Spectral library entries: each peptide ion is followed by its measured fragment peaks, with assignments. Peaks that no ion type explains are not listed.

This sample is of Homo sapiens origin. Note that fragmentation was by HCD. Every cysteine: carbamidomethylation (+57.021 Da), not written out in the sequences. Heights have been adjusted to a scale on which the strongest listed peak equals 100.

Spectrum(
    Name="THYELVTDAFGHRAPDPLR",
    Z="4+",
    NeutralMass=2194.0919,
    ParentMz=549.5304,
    peakList=[(385.2558,100,"y3"),(120.0811,69,"immonium F"),(175.1190,54,"y1"),(136.0758,40,"immonium Y"),(110.0717,31,"immonium H"),(239.1141,30,"b2"),(531.2191,27,"b4"),(644.3033,23,"b5"),(195.0880,14,"GH internal"),(402.1761,14,"b3"),(509.7819,12,"y9^2"),(183.1493,12,"PL-CO internal"),(618.8345,12,"y11^2"),(727.3715,10,"y13^2 iso1"),(217.0815,10,"TD internal"),(201.1237,9,"VT internal"),(102.0555,8,"immonium E"),(583.3177,8,"y10^2"),(726.8713,8,"y13^2"),(676.3483,7,"y12^2"),(167.0928,7,"GH-CO internal"),(293.1120,7,"YE internal"),(616.3082,7,"a5"),(211.1439,6,"PL internal"),(183.1128,6,"VT-H2O internal"),(368.2279,6,"y3-NH3"),(265.1178,6,"YE-CO internal"),(626.2911,6,"b5-H2O"),(743.3696,6,"b6")]
)
ID confidence: 0.99